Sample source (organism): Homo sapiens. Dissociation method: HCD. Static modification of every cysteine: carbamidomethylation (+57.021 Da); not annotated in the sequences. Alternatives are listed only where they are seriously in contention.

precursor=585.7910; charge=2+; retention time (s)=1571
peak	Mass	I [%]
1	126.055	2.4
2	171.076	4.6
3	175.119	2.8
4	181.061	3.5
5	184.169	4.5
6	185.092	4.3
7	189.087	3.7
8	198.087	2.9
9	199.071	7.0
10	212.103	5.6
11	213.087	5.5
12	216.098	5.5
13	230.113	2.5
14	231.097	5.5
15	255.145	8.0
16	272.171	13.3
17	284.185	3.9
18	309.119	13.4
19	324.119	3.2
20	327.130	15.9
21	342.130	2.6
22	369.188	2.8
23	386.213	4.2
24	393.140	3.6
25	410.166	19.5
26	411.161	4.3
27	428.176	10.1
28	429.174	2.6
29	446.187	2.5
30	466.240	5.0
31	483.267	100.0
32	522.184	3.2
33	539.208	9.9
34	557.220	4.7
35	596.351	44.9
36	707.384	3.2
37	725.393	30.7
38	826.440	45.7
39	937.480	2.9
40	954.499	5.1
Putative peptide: ESQTELPNPR
Estimated confidence: 99%
Molecular formula: C48H79N15O19
Calculated monoisotopic mass: 1169.5677 Da
Precursor error: -0.2 ppm
Bond coverage: 8 of 9
Precursor neutral mass: 1169.567 Da
Marked peaks: 175.119: y1, 189.087: a2, 198.087: int(SQ-H2O), 199.071: b2-H2O, 212.103: int(PN), 213.087: int(TE-H2O), 216.098: int(SQ), 230.113: int(QT), 231.097: int(TE), 255.145: y2-NH3, 272.171: y2, 327.130: b3-H2O, 369.188: y3-NH3, 386.213: y3, 428.176: b4-H2O, 446.187: b4, 466.240: y4-NH3, 483.267: y4, 557.220: b5-H2O, 596.351: y5, 707.384: y6-H2O, 725.393: y6, 826.440: y7, 937.480: y8-NH3, 954.499: y8